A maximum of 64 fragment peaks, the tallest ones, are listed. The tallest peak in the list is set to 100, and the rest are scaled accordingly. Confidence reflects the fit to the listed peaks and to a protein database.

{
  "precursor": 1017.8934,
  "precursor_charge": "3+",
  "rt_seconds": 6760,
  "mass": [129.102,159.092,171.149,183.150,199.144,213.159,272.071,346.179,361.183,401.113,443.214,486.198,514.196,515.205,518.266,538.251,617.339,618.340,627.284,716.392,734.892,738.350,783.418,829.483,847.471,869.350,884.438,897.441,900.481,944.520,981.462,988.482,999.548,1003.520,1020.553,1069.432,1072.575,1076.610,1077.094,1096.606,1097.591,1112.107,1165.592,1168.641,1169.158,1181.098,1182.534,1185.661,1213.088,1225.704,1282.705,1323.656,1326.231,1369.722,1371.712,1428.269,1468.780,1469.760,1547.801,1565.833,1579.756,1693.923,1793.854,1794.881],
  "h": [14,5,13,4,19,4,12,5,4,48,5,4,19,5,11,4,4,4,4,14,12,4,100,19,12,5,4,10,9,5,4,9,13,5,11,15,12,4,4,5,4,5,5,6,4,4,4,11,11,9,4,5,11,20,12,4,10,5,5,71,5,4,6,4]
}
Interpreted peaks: 518.266 y5; 617.339 y6 +V; 829.483 y8 +IV; 944.520 y9 +D; 1072.575 y11 +GA; 1185.661 y12 +L; 1371.712 y14 +GE; 1468.780 y15 +P; 734.892 y15^2; 1565.833 y16 +P; 783.418 y16^2; 1693.923 y17 +K; 847.471 y17^2; 1076.610 y21^2; 1282.705 y25^2; 1326.231 y26^2 +S; 199.144 b2 +VV; 900.481 b9; 1112.107 b22^2; 1168.641 b23^2 +I; 1547.801 y16-18; 1096.606 b11-18; 171.149 a2; 213.159 int IV; 346.179 int LTM
Proposed sequence: VVMASDLLALTMLKPPGELGADIVVGSAQR [99%]
Modified residues: none; Elemental formula: C134H231N35O41S2; Share of listed intensity explained: 54%; Bonds covered: 15 of 29; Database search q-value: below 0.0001; From protein: Glycine cleavage system P protein (LOC101260070, A0A3Q7HQA3); Position in protein: 308-337; Organism: Solanum lycopersicum; Precursor neutral mass: 3050.658 Da; Residues whose order the peaks leave open: M3-A4, D6-A9, L10-L13, G17-E18, G20-A21, G26-R30

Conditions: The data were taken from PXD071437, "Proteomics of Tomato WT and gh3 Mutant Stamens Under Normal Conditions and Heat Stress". The sample was obtained from Solanum lycopersicum. Experimental condition: strain: Micro-Tom; material: stamens from 10 mm floral buds. Proteolysis: trypsin. The instrument was Q Exactive.